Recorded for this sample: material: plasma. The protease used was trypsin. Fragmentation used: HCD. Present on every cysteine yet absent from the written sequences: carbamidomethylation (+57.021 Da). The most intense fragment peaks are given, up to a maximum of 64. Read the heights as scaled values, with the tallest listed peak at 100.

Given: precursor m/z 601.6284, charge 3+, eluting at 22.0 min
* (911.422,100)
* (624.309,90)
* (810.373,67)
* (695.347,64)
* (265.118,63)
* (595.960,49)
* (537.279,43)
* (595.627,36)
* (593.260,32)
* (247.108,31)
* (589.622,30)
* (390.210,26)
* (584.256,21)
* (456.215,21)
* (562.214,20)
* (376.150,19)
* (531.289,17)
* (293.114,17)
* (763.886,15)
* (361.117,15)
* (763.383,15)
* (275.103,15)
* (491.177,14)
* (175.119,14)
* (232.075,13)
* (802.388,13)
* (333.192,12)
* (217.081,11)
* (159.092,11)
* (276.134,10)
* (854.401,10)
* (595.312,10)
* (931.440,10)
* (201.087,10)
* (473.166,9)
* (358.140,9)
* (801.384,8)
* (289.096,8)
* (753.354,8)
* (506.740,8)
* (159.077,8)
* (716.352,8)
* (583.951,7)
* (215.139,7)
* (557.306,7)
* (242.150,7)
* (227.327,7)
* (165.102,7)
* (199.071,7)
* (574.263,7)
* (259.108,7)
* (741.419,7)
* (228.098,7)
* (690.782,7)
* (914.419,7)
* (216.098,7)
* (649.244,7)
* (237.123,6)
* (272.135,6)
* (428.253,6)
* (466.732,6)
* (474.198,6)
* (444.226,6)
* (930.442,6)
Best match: FQKAASGTTGTYQEWK, probable
Modified residues: none | Elemental formula: C81H119N21O26 | Monoisotopic mass: 1801.8635 Da | Mass error: -0.1 ppm | Backbone bonds with an ion: 6 of 15 | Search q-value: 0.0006 | Measured neutral mass: 1801.863 Da | Stretches of unproven order: F1-Q2, K3-T8, Y12-E14, W15-K16
Fragment matches:
| m/z | ion |
|---|---|
| 159.092 | imm W |
| 216.098 | internal ASG |
| 259.108 | b2-NH3 |
| 276.134 | b2 |
| 333.192 | y2 |
| 444.226 | y3-H2O |
| 456.215 | y7^2+ |
| 506.740 | y8^2+ |
| 595.627 | precursor-H2O^3+ |
| 595.960 | precursor-H2O^3+ 13C |
| 753.354 | y5 |
| 854.401 | y6 |
| 911.422 | y7 |
Probably mixed in: EYTDASFTNR (2+), giving y1 175.119, b2 293.114, y3 390.210, y4 537.279, y5 624.309, y6 695.347, y7 810.373